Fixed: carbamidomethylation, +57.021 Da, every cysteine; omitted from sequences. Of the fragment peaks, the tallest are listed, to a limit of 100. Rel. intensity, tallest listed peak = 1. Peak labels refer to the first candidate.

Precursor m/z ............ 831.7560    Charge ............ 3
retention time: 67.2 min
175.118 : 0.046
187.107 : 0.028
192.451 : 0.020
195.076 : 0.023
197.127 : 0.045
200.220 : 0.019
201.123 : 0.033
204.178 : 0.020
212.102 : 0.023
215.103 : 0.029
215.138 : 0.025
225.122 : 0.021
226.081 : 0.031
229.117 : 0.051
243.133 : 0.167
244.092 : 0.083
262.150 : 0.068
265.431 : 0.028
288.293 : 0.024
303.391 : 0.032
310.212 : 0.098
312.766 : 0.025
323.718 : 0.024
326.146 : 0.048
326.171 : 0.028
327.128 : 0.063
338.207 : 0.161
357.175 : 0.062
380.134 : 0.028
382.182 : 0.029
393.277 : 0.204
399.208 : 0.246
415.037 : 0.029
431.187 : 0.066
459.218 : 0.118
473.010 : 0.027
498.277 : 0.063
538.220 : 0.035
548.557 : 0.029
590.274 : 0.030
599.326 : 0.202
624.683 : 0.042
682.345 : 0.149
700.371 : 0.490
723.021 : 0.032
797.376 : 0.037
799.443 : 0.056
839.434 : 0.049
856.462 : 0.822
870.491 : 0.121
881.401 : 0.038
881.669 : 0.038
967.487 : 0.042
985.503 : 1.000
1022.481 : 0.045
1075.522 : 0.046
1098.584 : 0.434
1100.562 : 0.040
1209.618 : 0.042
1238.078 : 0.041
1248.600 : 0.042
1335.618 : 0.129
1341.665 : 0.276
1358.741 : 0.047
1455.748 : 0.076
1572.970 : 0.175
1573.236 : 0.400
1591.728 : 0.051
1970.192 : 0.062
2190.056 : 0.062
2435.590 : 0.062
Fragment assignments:
175.12: y1
262.15: y2
399.21: y3
498.28: y4
599.33: y5
700.37: y6
799.44: y7
856.46: y8
985.50: y9
1098.58: y10
1341.67: y12
225.12: b2
338.21: b3
682.35: b6
382.18: y3-NH3
839.43: y8-NH3
967.49: y9-H2O
1209.62: y11-H2O
1022.48: b9-NH3
197.13: a2
310.21: a3
201.12: internal VT
215.14: internal IE-CO
226.08: internal EN-H2O
243.13: internal IE
244.09: internal EN
357.18: internal IEN
459.22: internal TQTQ
Proposed sequence: [-17.0265]-QIIENTQTQLNEIEGVTTVHSR 0.99
Modifications: cyclisation to pyroglutamate on the N-terminus
Molecular formula: C105H173N31O39
Calculated monoisotopic mass: 2492.2507 Da
Precursor mass error: -1.8 ppm
Explained intensity: 66%
Cleavages seen: 14 of 21
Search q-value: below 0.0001
Order taken from the database: Q1-I2, E4-T6, Q7-L10, N11-E12

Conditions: This one is from Schistosoma mansoni. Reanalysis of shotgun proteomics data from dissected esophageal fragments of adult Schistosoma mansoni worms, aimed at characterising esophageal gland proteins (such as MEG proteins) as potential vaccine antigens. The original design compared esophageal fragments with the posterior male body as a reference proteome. The sample: material: esophageal fragment of adult worm; time: adult, 45 days after mouse infection. Protease for the digest: trypsin. Instrument for these spectra: Q Exactive HF.